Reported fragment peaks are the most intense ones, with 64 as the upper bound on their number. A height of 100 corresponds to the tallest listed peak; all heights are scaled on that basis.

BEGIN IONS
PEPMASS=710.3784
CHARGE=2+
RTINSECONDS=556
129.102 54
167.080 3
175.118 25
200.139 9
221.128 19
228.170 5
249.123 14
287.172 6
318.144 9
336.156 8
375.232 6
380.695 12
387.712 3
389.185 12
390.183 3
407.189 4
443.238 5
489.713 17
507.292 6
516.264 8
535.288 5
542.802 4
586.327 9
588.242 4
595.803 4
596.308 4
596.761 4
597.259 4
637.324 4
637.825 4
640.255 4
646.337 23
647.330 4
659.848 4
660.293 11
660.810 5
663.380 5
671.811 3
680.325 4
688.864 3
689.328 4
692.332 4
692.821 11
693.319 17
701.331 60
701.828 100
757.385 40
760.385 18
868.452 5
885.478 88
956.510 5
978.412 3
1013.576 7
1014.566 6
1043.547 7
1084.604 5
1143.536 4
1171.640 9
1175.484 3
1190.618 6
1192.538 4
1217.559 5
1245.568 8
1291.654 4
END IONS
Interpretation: TFSAKPQEVERK (prob. 80%); none of these (prob. 20%)
Observed mass: 1418.742 Da
Fragment ions: {"885.478": "y7", "443.238": "y7^2", "1013.576": "y8", "507.292": "y8^2", "1084.604": "y9", "542.802": "y9^2", "1171.640": "y10", "586.327": "y10^2", "659.848": "y11^2", "249.123": "b2", "336.156": "b3", "407.189": "b4", "535.288": "b5", "760.385": "b7", "637.324": "b11^2", "129.102": "y1-H2O", "868.452": "y7-NH3", "318.144": "b3-H2O", "389.185": "b4-H2O", "221.128": "a2", "287.172": "internal-SAK", "637.825": "b11^2 isotope"}

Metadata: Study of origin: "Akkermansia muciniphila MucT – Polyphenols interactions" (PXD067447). The sample analysed here came from Akkermansia muciniphila ATCC BAA-835. The sample: strain: MucT (ATCC BAA-835); material: cells; medium: basal medium; treatment: vehicle control; time: 21 h. Protease: trypsin. The instrument in this experiment was Orbitrap Exploris 480; ions were fragmented by HCD.